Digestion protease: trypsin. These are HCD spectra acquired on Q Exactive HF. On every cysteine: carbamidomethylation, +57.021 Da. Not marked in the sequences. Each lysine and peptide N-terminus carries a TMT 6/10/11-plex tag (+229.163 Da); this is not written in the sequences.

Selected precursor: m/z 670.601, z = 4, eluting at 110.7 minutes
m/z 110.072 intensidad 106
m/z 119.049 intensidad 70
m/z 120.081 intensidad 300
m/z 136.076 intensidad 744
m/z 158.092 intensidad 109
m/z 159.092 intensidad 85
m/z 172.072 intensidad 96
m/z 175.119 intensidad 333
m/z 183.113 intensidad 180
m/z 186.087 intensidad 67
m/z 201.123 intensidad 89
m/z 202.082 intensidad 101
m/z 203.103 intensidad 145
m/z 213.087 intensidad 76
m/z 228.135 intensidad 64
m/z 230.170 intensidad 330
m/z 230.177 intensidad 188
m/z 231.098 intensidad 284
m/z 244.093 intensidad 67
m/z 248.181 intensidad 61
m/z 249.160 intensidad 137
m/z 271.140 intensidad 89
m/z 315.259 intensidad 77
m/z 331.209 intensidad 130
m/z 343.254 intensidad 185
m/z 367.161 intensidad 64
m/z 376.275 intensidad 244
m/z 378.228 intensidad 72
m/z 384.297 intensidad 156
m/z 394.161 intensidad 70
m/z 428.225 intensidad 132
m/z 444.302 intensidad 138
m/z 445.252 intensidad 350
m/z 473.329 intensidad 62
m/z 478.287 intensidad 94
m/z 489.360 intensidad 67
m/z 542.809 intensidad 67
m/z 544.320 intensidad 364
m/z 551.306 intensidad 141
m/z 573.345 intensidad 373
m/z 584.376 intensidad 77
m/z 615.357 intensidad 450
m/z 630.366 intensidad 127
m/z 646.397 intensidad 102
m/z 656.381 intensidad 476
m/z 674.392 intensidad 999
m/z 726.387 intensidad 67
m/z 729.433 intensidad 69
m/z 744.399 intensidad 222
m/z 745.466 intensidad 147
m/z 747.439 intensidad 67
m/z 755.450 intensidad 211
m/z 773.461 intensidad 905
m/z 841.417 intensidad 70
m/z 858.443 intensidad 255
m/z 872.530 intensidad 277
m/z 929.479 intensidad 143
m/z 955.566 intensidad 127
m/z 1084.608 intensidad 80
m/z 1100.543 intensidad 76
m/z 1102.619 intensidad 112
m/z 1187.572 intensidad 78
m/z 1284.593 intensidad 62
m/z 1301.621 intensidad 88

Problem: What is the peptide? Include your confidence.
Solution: LTETVVTEYLNSGNANEAVNGVR
Confidence in the match: confident, 99%

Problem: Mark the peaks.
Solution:
175.119  y1
331.209  y3
445.252  y4
544.320  y5
615.357  y6
744.399  y7
858.443  y8
929.479  y9
1100.543  y11
1187.572  y12
1301.621  y13
343.254  b1
444.302  b2
573.345  b3
674.392  b4
773.461  b5
872.530  b6
1102.619  b8
158.092  y1-NH3
428.225  y4-NH3
726.387  y7-H2O
841.417  y8-NH3
1284.593  y13-NH3
656.381  b4-H2O
755.450  b5-H2O
955.566  b7-H2O
1084.608  b8-H2O
315.259  a1
646.397  a4
745.466  a5
172.072  int(GN)
183.113  int(TV-H2O)
186.087  int(NA)
201.123  int(TV)
202.082  int(NS)
203.103  int(TE-CO)
213.087  int(TE-H2O)
228.135  int(LN)
231.098  int(TE)
244.093  int(NE)
271.140  int(VNG)
394.161  int(TEY)
136.076  Y immonium
230.170  intact tag

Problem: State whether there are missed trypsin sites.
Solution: Count: 0.

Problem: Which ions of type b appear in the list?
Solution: b1, b2, b3, b4, b5, b6 and b8.

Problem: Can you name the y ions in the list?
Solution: y1, y3, y4, y5, y6, y7, y8, y9, y11, y12 and y13.

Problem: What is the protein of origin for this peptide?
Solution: Eukaryotic translation initiation factor 4 gamma 2 (EIF4G2, P78344), residues 547 to 569.